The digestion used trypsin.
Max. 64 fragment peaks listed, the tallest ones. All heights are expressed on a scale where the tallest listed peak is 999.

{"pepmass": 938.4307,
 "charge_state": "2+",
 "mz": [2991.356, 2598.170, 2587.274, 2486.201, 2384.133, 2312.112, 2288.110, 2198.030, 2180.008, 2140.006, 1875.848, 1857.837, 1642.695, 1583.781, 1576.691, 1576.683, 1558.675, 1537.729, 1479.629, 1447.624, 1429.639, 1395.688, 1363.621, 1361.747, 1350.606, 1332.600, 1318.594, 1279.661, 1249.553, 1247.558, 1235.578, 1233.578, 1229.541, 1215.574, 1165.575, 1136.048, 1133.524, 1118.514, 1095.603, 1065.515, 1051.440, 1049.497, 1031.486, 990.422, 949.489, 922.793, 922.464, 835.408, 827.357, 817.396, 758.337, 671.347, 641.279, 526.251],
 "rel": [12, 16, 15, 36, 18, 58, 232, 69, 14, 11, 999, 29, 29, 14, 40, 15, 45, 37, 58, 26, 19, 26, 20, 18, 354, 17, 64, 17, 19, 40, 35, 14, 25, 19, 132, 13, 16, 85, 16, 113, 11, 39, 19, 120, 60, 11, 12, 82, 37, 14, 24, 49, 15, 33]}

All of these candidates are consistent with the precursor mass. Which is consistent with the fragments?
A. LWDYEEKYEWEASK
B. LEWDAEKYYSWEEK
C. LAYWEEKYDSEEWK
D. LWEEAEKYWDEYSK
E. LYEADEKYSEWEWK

The answer is LWEEAEKYWDEYSK, option D.

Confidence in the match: secure
Peak labels: {"y4+": 526.251, "y5+": 641.279, "b6+": 758.337, "y6+": 827.357, "y7+": 990.422, "b8-H2O+": 1031.486, "b8+": 1049.497, "y8+": 1118.514, "y9-H2O+": 1229.541, "b9+": 1235.578, "y9+": 1247.558, "y10+": 1318.594, "b10-H2O+": 1332.600, "b10+": 1350.606, "y11-H2O+": 1429.639, "y11+": 1447.624, "b11+": 1479.629, "y12-H2O+": 1558.675, "y12+": 1576.683, "b12+": 1642.695, "prec+": 1875.848}